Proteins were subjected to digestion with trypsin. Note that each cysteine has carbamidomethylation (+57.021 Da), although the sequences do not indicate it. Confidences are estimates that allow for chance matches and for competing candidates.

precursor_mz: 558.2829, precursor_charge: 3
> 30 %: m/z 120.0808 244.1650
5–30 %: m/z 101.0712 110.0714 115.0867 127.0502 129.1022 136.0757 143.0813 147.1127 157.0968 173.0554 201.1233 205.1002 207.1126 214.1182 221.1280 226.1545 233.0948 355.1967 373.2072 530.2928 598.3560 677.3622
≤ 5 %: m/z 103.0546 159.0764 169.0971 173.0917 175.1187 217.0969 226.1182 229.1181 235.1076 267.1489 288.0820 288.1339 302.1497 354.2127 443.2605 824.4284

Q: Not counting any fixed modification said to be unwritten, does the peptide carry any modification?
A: No, none to report.

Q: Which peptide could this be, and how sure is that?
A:
- AAAATGSFATFFSAQPK [very strong, 99%]

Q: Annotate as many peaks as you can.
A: {"immonium Q": 101.0712, "a2": 115.0867, "immonium F": 120.0808, "y1-H2O": 129.1022, "b2": 143.0813, "y1": 147.1127, "internal TG": 159.0764, "internal AT": 173.0917, "internal SF-CO": 207.1126, "b3": 214.1182, "internal SF-H2O": 217.0969, "internal QP": 226.1182, "y2-H2O": 226.1545, "internal SF": 235.1076, "y2": 244.1650, "y3-H2O": 354.2127, "y3-NH3": 355.1967, "y4": 443.2605, "y5": 530.2928, "y6": 677.3622, "y7": 824.4284}

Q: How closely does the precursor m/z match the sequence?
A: The theoretical m/z is 558.2825, which gives an error of +0.7 ppm.

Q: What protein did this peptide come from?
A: Serpin family A member 4 (Serpina4, A0ABK0LIE8), residues 404 to 420.

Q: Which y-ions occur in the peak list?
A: y1, y2, y4, y5, y6 and y7.

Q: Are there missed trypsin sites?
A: The peptide contains none.